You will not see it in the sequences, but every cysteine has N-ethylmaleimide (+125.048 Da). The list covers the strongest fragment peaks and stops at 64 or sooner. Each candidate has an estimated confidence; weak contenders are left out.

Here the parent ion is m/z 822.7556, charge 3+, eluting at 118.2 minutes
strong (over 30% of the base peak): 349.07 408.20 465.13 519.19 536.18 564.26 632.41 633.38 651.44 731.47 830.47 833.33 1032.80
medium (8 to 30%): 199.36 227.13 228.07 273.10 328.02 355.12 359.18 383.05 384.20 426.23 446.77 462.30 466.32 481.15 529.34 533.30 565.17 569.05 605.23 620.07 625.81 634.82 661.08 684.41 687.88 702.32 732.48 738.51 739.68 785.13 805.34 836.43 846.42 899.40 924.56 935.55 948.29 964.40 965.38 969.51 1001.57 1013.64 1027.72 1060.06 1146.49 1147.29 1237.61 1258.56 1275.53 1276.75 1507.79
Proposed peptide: [+42.0106]-M[+15.9949]FAGVSSIILNEDNSVVLGISSR, probability 90%
Chemical formula: C106H176N28O37S
Theoretical neutral mass: 2465.2472 Da
Precursor error: -0.9 ppm
Matched intensity: 53%
Cleavages seen: 14 of 22
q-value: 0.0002
Measured neutral mass: 2465.245 Da
Order taken from the database: M1-A3, L10-N11, D13-S15, S21-R23
Labelled peaks:
349.07,y(3)
462.30,y(4)
519.19,y(5)
632.41,y(6)
731.47,y(7)
830.47,y(8)
1275.53,y(12)
1001.57,y(19)(2+)
408.20,b(3)
465.13,b(4)
564.26,b(5)
651.44,b(6)
738.51,b(7)
964.40,b(9)
661.08,b(12)(2+)
1013.64,y(10)-H2O
833.33,b(8)-H2O
1146.49,y(11) or b(22)(2+)
466.32,b(4) 13C
565.17,b(5) 13C
633.38,y(6) 13C
732.48,y(7) 13C
739.68,b(7) 13C

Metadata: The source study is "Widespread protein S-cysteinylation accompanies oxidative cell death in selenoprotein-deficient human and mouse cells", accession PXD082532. The study's record names Homo sapiens and Mus musculus. Sample details: extract: in-gel tryptic digest. Proteins were proteolysed with trypsin. Fragmentation by HCD; spectra measured on Orbitrap Fusion Lumos. Fragment m/z values are accurate only to about 0.5.